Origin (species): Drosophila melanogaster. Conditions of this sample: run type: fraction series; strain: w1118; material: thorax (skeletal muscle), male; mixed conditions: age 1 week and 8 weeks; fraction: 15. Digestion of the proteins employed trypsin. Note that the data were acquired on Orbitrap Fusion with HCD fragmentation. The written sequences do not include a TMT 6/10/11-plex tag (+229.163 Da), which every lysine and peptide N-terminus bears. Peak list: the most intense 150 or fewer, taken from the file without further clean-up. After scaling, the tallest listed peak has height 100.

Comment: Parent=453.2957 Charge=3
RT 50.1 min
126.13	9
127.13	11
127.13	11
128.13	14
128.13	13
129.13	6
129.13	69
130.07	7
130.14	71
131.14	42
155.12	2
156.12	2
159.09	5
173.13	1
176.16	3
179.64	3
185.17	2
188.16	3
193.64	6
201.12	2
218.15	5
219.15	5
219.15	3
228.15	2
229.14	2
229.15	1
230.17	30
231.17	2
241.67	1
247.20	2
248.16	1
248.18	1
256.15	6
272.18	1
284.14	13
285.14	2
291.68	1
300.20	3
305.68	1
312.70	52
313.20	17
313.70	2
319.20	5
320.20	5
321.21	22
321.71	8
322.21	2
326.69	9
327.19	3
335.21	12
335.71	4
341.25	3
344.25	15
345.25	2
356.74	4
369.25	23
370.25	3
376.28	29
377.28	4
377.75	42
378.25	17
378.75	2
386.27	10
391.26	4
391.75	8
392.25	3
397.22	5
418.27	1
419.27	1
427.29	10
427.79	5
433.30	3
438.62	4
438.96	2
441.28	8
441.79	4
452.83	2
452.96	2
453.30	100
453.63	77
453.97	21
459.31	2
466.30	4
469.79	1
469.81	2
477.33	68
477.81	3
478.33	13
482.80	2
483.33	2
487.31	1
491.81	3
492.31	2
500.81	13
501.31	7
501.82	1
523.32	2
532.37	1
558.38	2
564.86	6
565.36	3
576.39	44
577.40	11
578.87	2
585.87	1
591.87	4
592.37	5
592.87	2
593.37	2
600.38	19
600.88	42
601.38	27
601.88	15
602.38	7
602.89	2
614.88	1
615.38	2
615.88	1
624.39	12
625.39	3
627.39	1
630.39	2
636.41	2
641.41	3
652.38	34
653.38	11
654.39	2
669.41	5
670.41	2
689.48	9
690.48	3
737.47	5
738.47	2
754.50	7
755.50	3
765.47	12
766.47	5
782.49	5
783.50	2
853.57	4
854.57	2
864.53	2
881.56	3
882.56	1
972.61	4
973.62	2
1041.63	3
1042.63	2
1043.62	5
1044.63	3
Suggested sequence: RPWIVTK (high, 99%)
Modified residues: only the fixed ones; Chemical formula: C59[13C]8H110N14[15N]2O13; Calculated mass: 1356.8647 Da; Precursor mass error: +0.4 ppm; Intensity explained: 61%; Bonds covered: 6 of 6; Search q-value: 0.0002; Source protein: RH26533p (Dmel\CG31769, Q8SZK5); Protein's organism: Drosophila melanogaster; Measured neutral mass: 1356.865 Da; Order not shown by the fragments: none
Interpreted peaks: 126.13 reporter ion, 127.13 reporter ion, 127.13 reporter ion, 128.13 reporter ion, 128.13 reporter ion, 129.13 reporter ion, 129.13 reporter ion, 130.14 reporter ion, 131.14 reporter ion, 159.09 Imm-W, 193.64 b1^2, 230.17 intact tag, 231.17 intact tag 13C, 326.69 b3-NH3^2, 327.19 b3-NH3^2 13C, 335.21 b3^2, 335.71 b3^2 13C, 376.28 y1, 377.28 y1 13C, 386.27 b1, 391.75 b4^2, 392.25 b4^2 13C, 397.22 internal PWI, 441.28 b5^2, 441.79 b5^2 13C, 453.30 precursor^3, 453.63 precursor^3 13C, 453.97 precursor^3 13C2, 459.31 y2-H2O, 466.30 b2-NH3, 477.33 y2, 478.33 y2 13C, 482.80 b6-H2O^2, 483.33 b2, 491.81 b6^2, 492.31 b6^2 13C, 558.38 y3-H2O, 576.39 y3, 577.40 y3 13C, 641.41 a3, 652.38 b3-NH3, 653.38 b3-NH3 13C, 654.39 b3-NH3 13C2, 669.41 b3, 670.41 b3 13C, 689.48 y4, 690.48 y4 13C, 754.50 a4, 755.50 a4 13C, 765.47 b4-NH3, 766.47 b4-NH3 13C, 782.49 b4, 783.50 b4 13C, 853.57 a5, 854.57 a5 13C, 864.53 b5-NH3, 881.56 b5, 882.56 b5 13C, 972.61 y6, 973.62 y6 13C